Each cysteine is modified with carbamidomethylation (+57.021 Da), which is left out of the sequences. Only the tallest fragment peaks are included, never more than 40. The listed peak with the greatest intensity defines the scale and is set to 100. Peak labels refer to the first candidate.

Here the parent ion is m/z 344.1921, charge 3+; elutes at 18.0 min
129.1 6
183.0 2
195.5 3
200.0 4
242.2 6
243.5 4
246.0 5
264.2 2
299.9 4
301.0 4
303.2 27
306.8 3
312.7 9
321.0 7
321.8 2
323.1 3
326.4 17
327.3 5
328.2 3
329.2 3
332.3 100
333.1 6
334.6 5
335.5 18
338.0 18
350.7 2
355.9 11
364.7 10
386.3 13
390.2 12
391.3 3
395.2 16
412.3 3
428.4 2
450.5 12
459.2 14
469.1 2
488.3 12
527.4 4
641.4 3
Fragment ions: b2 = 242.2, b5^2+ = 264.2, y3 = 303.2, b7-H2O^2+ = 355.9, b7^2+ = 364.7, y8-H2O^2+ = 386.3, y4 = 390.2, y4 isotope = 391.3, y8^2+ or b4-NH3 = 395.2, b4 = 412.3, y9-H2O^2+ = 450.5, y9^2+ = 459.2, b5 = 527.4, b6 = 641.4
Top candidate: LKVADNSGAR
ID confidence: secure, 99%
Calculated monoisotopic mass: 1029.5567 Da | Mass error: -2.2 ppm | Cleavages seen: 6 of 9 | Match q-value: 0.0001 | Protein: Large ribosomal subunit protein uL14 (rplN, A6QJ82) | Protein positions: 8-17 | Taxon: Staphylococcus aureus | Order not shown by the fragments: V3-A4, G8-R10

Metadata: The material is from Staphylococcus aureus subsp. aureus str. Newman. Enzyme used for proteolysis: trypsin. How were the ions fragmented? By CID. Fragment masses are of low resolution, good to about 0.5 m/z.